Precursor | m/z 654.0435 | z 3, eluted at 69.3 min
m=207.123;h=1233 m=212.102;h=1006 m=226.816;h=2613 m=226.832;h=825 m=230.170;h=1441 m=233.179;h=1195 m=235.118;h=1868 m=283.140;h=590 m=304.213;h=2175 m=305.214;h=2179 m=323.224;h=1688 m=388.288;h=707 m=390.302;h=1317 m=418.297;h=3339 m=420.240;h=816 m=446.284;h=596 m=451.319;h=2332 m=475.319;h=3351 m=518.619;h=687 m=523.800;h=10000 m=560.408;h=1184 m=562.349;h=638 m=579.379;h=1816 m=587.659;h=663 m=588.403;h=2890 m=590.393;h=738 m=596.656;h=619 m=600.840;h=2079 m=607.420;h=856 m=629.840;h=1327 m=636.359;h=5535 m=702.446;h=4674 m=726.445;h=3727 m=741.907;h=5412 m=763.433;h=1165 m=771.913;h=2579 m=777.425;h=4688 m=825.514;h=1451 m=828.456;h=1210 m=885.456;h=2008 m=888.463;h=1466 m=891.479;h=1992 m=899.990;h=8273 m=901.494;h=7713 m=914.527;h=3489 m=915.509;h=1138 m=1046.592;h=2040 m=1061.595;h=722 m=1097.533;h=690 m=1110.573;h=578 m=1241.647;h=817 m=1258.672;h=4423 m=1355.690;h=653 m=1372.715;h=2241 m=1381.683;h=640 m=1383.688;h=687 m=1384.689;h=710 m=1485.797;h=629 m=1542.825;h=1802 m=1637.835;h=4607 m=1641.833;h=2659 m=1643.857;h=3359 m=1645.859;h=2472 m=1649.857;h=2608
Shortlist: {"[TMTpro]-LGINPDFYEK[TMTpro]R": "very high"}
Modifications: a TMTpro tag on the N-terminus and a TMTpro tag on K10
Elemental formula: C78[13C]14H144N18[15N]4O24
Monoisotopic mass: 1959.1075 Da
Precursor error: +0.6 ppm
Cleavages seen: 7 of 10
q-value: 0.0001
Fragment ions:
m=207.123;h=1233 [unknown] m=212.102;h=1006 [unknown] m=226.816;h=2613 [unknown] m=226.832;h=825 [unknown] m=230.170;h=1441 [unknown] m=233.179;h=1195 [unknown] m=235.118;h=1868 [unknown] m=283.140;h=590 [unknown] m=304.213;h=2175 [y2²⁺] m=305.214;h=2179 [intact tag] m=323.224;h=1688 [unknown] m=388.288;h=707 [unknown] m=390.302;h=1317 [a1] m=418.297;h=3339 [b1] m=420.240;h=816 [unknown] m=446.284;h=596 [unknown] m=451.319;h=2332 [unknown] m=475.319;h=3351 [b2] m=518.619;h=687 [unknown] m=523.800;h=10000 [y5²⁺] m=560.408;h=1184 [a3] m=562.349;h=638 [unknown] m=579.379;h=1816 [unknown] m=587.659;h=663 [unknown] m=588.403;h=2890 [b3] m=590.393;h=738 [y2-NH3] m=596.656;h=619 [unknown] m=600.840;h=2079 [unknown] m=607.420;h=856 [y2] m=629.840;h=1327 [y7²⁺] m=636.359;h=5535 [unknown] m=702.446;h=4674 [b4] m=726.445;h=3727 [unknown] m=741.907;h=5412 [unknown] m=763.433;h=1165 [unknown] m=771.913;h=2579 [y10²⁺] m=777.425;h=4688 [unknown] m=825.514;h=1451 [unknown] m=828.456;h=1210 [unknown] m=885.456;h=2008 [unknown] m=888.463;h=1466 [unknown] m=891.479;h=1992 [unknown] m=899.990;h=8273 [unknown] m=901.494;h=7713 [unknown] m=914.527;h=3489 [b6] m=915.509;h=1138 [unknown] m=1046.592;h=2040 [y5] m=1061.595;h=722 [b7] m=1097.533;h=690 [unknown] m=1110.573;h=578 [unknown] m=1241.647;h=817 [y7-NH3] m=1258.672;h=4423 [y7] m=1355.690;h=653 [y8-NH3] m=1372.715;h=2241 [y8] m=1381.683;h=640 [unknown] m=1383.688;h=687 [unknown] m=1384.689;h=710 [unknown] m=1485.797;h=629 [y9] m=1542.825;h=1802 [y10] m=1637.835;h=4607 [unknown] m=1641.833;h=2659 [unknown] m=1643.857;h=3359 [unknown] m=1645.859;h=2472 [unknown] m=1649.857;h=2608 [unknown]

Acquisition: Digested with trypsin. Acquisition was done on Orbitrap Fusion Lumos.